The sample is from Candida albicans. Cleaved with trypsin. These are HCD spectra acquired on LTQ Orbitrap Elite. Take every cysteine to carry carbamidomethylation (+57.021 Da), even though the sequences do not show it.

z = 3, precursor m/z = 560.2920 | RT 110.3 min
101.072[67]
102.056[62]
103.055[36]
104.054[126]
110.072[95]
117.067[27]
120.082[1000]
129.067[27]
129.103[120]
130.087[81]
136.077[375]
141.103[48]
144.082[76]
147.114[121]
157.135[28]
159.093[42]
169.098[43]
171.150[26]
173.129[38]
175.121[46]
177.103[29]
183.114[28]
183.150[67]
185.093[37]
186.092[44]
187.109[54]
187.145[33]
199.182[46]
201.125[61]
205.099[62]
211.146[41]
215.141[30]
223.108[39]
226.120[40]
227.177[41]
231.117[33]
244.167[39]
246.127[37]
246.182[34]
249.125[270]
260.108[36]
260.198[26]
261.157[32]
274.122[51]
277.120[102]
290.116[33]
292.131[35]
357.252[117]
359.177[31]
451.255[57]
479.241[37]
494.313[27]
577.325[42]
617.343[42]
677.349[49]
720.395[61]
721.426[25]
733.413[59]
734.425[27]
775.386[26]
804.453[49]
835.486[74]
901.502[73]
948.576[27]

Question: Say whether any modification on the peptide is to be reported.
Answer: No, nothing to report.

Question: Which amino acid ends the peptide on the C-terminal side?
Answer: Lysine [K].

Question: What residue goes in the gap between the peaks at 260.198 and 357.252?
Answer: The gap is 97.054, which matches proline (P), residue mass 97.053.

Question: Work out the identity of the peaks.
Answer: 147.114 [y1], 260.198 [y2], 357.252 [y3], 494.313 [y4], 835.486 [y7], 948.576 [y8], 277.120 [b2], 129.103 [y1-H2O], 130.087 [y1-NH3], 249.125 [a2], 177.103 [int(FG-CO)], 183.150 [int(PI-CO)], 205.099 [int(FG)], 211.146 [int(PI)], 274.122 [int(FGS-H2O)], 292.131 [int(FGS)], 479.241 [int(NNLH)], 102.056 [imm(E)], 110.072 [imm(H)], 120.082 [imm(F)], 136.077 [imm(Y)]

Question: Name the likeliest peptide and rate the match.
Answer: FEFGSYINNLHPIK (99%)

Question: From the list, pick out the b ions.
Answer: b2.

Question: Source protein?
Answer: Uncharacterized protein (CAALFM_C103720CA, A0A1D8PD32), residues 250 to 263; number of other genes with the same peptide: 1.

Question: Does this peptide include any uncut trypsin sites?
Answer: No site was missed.